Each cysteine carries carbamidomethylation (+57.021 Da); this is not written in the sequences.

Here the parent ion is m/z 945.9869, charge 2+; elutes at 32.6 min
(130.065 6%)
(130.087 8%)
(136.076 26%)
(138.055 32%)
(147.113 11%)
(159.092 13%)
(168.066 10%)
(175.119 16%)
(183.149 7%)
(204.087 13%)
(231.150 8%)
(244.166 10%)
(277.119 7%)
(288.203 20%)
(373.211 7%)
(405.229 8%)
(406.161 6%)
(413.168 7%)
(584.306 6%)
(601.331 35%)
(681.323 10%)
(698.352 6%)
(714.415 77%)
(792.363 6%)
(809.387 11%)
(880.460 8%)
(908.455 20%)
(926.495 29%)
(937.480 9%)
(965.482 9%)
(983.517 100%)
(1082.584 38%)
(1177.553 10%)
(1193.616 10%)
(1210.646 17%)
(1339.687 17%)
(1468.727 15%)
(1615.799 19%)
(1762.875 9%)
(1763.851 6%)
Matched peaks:
y1 +R: 175.119
y2 +I: 288.203
y5 +PSE: 601.331
y6 +L: 714.415
y8 +PD: 926.495
y9 +G: 983.517
y10 +V: 1082.584
y11 +Q: 1210.646
y12 +E: 1339.687
y13 +E: 1468.727
y14 +F: 1615.799
y15 +F: 1762.875
b5: 681.323
b6 +Q: 809.387
b7 +V: 908.455
b8 +G: 965.482
b10 +PD: 1177.553
y5-NH3: 584.306
y11-NH3: 1193.616
b3-H2O: 405.229
b6-NH3: 792.363
a7: 880.460
parent-NH3++: 937.480
internal-FE: 277.119
internal-FEE: 406.161
Suggested sequence: KFFEEQVGPDLPSEIR
P(correct): 0.99
Other candidates: none found
Modifications: none
Error: +3.7 ppm
Intensity explained: 75%
Bonds covered: 12 of 15
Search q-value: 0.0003
Protein: phosphoenolpyruvate carboxykinase (GTP) (M513_02015, A0A085MIT4)
Protein's organism: Trichuris suis
Measured neutral mass: 1889.959 Da
Stretches of unproven order: P9-D10, P12-E14

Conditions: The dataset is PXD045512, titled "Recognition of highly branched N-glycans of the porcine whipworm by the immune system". Source species: Trichuris suis. Protease for the digest: trypsin. MS used: Q Exactive.